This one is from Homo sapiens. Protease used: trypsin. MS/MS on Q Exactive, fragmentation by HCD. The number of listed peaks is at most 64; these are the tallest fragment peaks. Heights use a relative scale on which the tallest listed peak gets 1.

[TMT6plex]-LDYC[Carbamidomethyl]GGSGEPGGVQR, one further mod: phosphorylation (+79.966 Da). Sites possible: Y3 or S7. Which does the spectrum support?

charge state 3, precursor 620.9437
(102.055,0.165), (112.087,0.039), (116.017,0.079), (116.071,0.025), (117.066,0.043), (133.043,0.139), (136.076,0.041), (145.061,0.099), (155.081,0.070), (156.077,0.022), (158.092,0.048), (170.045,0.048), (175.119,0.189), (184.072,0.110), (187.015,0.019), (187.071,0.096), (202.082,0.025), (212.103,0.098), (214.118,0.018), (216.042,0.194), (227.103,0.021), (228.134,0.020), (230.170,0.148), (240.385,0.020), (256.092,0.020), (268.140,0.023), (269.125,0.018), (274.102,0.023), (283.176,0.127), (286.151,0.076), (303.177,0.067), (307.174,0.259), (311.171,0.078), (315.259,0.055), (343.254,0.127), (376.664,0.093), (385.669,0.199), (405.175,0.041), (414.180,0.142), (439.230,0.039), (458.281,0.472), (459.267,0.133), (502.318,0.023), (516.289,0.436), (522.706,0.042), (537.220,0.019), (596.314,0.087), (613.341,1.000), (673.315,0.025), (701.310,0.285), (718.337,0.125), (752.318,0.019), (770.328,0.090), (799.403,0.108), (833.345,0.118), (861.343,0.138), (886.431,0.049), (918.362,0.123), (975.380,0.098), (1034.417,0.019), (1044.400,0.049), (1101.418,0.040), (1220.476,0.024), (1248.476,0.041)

With the modification on Y3 there is a fit to b3 at 701.310, b4 at 861.343 and b5 at 918.362; with it on S7 there is not. The site is Y3, that is, [TMT6plex]-LDY[Phospho]C[Carbamidomethyl]GGSGEPGGVQR.

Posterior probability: 0.99
Annotated peaks:
102.055  immonium E
112.087  immonium R-NH3
117.066  int GS-CO
133.043  immonium C(cam)
136.076  immonium Y
145.061  int GS
155.081  int PG
158.092  y1-NH3
175.119  y1
184.072  int GGS-H2O
187.071  int GE
202.082  int GGS
212.103  int PGG
214.118  int GGV
216.042  immonium Y(ph)
227.103  int EP
228.134  int VQ
230.170  cleaved tag
256.092  int SGE-H2O
274.102  int SGE
286.151  y2-NH3
303.177  y2
307.174  y6 2+
311.171  int PGGV
315.259  a1
343.254  b1
439.230  int PGGVQ
458.281  b2
459.267  y4
516.289  y5
596.314  y6-NH3
613.341  y6
673.315  a3
701.310  b3
799.403  y8
833.345  a4
861.343  b4
886.431  y9
918.362  b5
975.380  b6
1044.400  b7-H2O
1101.418  b8-H2O
1220.476  a9
1248.476  b9